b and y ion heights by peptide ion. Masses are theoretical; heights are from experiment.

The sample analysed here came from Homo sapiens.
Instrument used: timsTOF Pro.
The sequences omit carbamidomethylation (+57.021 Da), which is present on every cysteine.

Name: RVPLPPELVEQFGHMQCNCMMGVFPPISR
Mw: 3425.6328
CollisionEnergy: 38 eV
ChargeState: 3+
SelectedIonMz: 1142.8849
"m/z","Intensity","annotation"
"466.314","507","b4"
"472.288","507","y4"
"569.341","493","y5"
"716.409","151","y6"
"789.462","808","b7"
"929.985","616","b16 2+"
"982.925","1000","y16 2+"
"1067.022","658","b18 2+"
"1147.037","151","b19 2+"
"1148.999","603","y19 2+"
"1212.558","438","b20 2+"
"1278.078","658","b21 2+"
"1306.589","507","b22 2+"
"1356.123","794","b23 2+"
"1626.768","644","b28 2+"

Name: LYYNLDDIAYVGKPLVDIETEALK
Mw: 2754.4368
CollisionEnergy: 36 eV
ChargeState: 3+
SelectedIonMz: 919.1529
"m/z","Intensity","annotation"
"260.197","132","y2"
"277.155","781","b2"
"440.218","556","b3"
"460.277","318","y4"
"554.261","159","b4"
"561.324","523","y5"
"614.345","457","y11 2+"
"667.345","265","b5"
"678.393","285","y12 2+"
"706.903","417","y13 2+"
"756.438","199","y14 2+"
"764.888","232","b13 2+"
"782.372","219","b6"
"803.451","219","y7"
"837.969","669","y15 2+"
"873.488","397","y16 2+"
"897.399","278","b7"
"918.478","292","y8"
"919.490","1000","b16 2+"
"930.030","285","y17 2+"
"977.004","238","b17 2+"
"987.543","66","y18 2+"
"1010.483","139","b8"
"1017.546","146","y9"
"1045.057","609","y19 2+"
"1081.520","205","b9"
"1101.599","252","y20 2+"
"1158.620","483","y21 2+"
"1227.683","238","y11"
"1240.152","391","y22 2+"
"1321.684","722","y23 2+"
"1343.652","66","b11"

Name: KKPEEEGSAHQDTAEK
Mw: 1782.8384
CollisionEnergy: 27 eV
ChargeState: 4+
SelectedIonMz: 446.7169
"m/z","Intensity","annotation"
"346.167","396","y6 2+"
"347.193","293","y3"
"448.240","431","y4"
"450.215","1000","y8 2+"
"522.241","578","y10 2+"
"563.267","345","y5"
"612.335","224","b5"
"691.326","181","y6"
"719.334","535","b13 2+"
"828.385","345","y7"
"899.422","216","y8"

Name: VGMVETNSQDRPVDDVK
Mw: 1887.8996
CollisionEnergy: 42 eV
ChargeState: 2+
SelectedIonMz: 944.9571
"m/z","Intensity","annotation"
"246.181","537","y2"
"288.138","758","b3"
"361.208","463","y3"
"476.235","274","y4"
"516.249","916","b5"
"617.296","526","b6"
"828.457","1000","y7"
"943.484","232","y8"
"1272.618","232","y11"
"1502.708","674","y13"
"1601.777","137","y14"

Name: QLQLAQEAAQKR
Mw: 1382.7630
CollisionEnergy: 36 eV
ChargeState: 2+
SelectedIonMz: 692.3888
"m/z","Intensity","annotation"
"242.150","621","b2"
"303.214","286","y2"
"370.208","739","b3"
"431.272","516","y3"
"483.293","553","b4"
"502.310","503","y4"
"554.330","161","b5"
"573.347","174","y5"
"682.388","168","b6"
"702.389","783","y6"
"811.431","149","b7"
"830.448","696","y7"
"901.485","1000","y8"
"1014.569","292","y9"
"1142.628","466","y10"
"1255.712","255","y11"

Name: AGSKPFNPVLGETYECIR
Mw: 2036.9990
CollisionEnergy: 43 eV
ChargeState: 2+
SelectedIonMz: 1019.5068
"m/z","Intensity","annotation"
"344.193","932","b4"
"577.276","301","y4"
"702.357","1000","b7"
"740.340","137","y5"
"898.478","288","b9"
"1027.451","932","y8"
"1068.584","685","b11"
"1140.535","411","y9"
"1336.657","411","y11"

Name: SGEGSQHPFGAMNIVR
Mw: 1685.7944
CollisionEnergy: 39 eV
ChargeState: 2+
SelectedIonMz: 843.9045
"m/z","Intensity","annotation"
"274.103","734","b3"
"274.187","1000","y2"
"331.125","750","b4"
"501.314","375","y4"
"546.215","625","b6"
"632.355","391","y5"
"683.274","891","b7"
"703.392","156","y6"
"760.413","344","y7"
"780.327","375","b8"
"907.482","656","y8"
"927.396","188","b9"
"1004.535","797","y9"
"1141.594","719","y10"